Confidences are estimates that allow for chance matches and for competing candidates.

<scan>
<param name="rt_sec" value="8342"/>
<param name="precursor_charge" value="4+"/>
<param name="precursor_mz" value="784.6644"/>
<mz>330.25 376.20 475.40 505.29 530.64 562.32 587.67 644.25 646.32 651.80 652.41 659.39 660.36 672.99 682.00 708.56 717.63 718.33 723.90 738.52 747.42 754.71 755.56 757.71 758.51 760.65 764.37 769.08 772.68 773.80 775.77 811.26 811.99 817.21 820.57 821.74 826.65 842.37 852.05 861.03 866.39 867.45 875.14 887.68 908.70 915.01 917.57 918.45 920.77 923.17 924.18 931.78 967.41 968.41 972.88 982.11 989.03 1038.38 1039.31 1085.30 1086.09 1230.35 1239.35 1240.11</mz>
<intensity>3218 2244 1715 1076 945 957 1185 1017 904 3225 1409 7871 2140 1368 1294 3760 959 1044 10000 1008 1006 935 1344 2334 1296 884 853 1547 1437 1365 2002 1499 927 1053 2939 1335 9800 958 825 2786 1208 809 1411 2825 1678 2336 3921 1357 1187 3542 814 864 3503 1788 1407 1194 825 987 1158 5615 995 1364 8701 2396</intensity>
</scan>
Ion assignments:
ion	m/z
y(1) +K[TMT6plex]	376.20
y(2) +V	475.40
y(3) +S	562.32
y(4) +P	659.39
y(4) 2+	330.25
y(9) 2+	651.80
y(10) 2+ +L	708.56
y(13) 2+ +MQV	887.68
y(14) 2+ +A	923.17
y(17) 2+ +PQV	1085.30
y(17) 3+	723.90
b(8)	866.39
b(9) +T	967.41
b(12) 2+ +PQV	646.32
b(13) 2+ +A	682.00
b(14) 2+ +M	747.42
b(15) 2+ +Q	811.26
b(16) 2+ +V	861.03
b(17) 2+ +L	917.57
b(18) 2+ +E	982.11
b(22) 2+	1239.35
b(22) 3+	826.65
b(13)-H2O 2+	672.99
b(16)-H2O 2+	852.05
b(14)-H2O 2+ or b(20) 3+	738.52
y(4) iso1	660.36
b(8) iso1	867.45
b(9) iso1	968.41
Best candidate: VDHESLNATPQVAMQVLEIHYTPSVK[TMT6plex] - near certain
Modified residues: a TMT 6/10/11-plex tag on K26 | Chemical formula: C136[13C]4H224N35[15N]O43S | Theoretical neutral mass: 3134.6273 Da | Precursor mass error: +0.4 ppm | Bond coverage: 13 of 25 | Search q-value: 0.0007 | From protein: Cell adhesion molecule 2 (CADM2, Q8N3J6) | Neutral mass: 3134.628 Da

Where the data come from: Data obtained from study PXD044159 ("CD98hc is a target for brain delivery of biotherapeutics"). Source species: Homo sapiens. Digested with trypsin. Instrument = Orbitrap Fusion; fragmentation = CID. Fragment tolerance: 0.5 m/z.